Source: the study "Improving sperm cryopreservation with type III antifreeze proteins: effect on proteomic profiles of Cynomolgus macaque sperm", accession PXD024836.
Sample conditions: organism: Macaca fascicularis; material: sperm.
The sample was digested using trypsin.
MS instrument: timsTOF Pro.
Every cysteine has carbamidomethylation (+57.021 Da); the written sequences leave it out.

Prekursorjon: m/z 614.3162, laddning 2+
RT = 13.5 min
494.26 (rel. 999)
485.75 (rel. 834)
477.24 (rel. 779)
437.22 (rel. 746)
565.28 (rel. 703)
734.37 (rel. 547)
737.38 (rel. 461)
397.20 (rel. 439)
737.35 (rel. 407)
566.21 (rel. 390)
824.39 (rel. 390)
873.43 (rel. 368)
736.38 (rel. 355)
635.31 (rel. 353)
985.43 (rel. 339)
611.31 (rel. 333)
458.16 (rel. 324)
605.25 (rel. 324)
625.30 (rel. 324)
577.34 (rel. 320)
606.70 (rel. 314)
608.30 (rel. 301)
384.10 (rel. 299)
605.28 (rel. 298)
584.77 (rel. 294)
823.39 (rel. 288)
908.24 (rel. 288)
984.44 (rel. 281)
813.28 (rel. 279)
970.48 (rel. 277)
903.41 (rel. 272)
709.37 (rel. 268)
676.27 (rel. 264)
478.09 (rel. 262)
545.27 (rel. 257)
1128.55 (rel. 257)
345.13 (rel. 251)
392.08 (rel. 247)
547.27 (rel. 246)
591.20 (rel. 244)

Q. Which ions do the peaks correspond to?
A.
  494.26 y(4)
  485.75 y(8)^2+
  477.24 y(4)-NH3
  437.22 y(7)^2+
  734.37 b(7)
  397.20 y(3)
  737.35 PHLEPY internal
  873.43 y(7)
  736.38 y(6)
  605.28 y(5)-H2O
  970.48 y(8)
  1128.55 y(10)

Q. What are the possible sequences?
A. VSAPHLEPYSK
ID confidence: very high